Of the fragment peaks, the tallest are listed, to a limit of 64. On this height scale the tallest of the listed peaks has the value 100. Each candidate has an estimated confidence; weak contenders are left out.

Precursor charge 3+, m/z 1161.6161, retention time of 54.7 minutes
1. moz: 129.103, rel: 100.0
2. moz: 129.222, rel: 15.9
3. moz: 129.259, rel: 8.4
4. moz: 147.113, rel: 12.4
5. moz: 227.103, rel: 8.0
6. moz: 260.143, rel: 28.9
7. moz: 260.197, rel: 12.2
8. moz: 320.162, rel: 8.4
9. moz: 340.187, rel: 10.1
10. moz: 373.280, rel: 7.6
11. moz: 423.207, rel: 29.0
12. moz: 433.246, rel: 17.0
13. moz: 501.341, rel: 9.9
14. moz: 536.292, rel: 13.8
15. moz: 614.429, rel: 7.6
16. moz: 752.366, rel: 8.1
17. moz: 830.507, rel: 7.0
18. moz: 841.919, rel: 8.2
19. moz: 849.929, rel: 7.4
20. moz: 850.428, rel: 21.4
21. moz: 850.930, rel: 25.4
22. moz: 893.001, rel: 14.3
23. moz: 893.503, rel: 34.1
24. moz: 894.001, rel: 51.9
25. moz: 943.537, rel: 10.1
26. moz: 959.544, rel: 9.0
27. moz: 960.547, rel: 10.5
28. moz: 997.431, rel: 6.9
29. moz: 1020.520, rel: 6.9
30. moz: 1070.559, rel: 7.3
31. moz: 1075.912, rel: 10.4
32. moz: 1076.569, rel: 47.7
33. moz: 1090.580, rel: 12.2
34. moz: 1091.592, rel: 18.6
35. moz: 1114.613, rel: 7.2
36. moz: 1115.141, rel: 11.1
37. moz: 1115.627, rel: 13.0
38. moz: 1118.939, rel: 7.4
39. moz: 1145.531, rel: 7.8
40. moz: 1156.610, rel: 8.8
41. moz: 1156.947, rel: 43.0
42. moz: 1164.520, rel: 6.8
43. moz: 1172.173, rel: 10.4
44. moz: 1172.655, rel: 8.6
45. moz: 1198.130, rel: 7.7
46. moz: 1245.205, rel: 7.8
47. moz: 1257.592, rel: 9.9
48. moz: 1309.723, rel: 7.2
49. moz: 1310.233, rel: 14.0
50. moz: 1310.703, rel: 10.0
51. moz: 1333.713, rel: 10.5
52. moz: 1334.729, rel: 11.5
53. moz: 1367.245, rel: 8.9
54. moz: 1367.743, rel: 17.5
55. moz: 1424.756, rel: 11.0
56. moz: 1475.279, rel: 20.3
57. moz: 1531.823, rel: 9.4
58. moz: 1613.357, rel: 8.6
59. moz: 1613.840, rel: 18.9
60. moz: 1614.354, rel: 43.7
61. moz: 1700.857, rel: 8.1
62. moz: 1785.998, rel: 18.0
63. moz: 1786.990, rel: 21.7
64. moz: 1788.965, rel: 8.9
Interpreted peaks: 129.103 -> y1-H2O+; 147.113 -> y1+; 260.143 -> b2+; 260.197 -> y2+; 373.280 -> y3+; 423.207 -> b3+; 501.341 -> y5+; 536.292 -> b4+; 614.429 -> y6+; 752.366 -> b6+; 830.507 -> y8+; 849.929 -> b14++; 893.001 -> y16++; 959.544 -> y9+; 960.547 -> y9+ isotope; 1090.580 -> y10+
ID: MKYLTDDEFINTKVPEIINKMESELGALIK
Match confidence: 90%
Other contenders: nothing close
Modifications: none; Precursor error: +5.1 ppm; Explained intensity: 29%; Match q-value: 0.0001; Species: Methanococcus maripaludis; Neutral mass: 3481.826 Da

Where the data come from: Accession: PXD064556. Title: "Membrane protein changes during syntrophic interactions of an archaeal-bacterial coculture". The study covers Nitratidesulfovibrio vulgaris str. Hildenborough and Methanococcus maripaludis S2. Conditions of this sample: treatment: monoculture; material: whole cells; medium: CCMA medium, anaerobic, 37 °C; time: stationary phase. For digestion, trypsin was used. The spectra come from Orbitrap Exploris 480, and fragmentation was by HCD.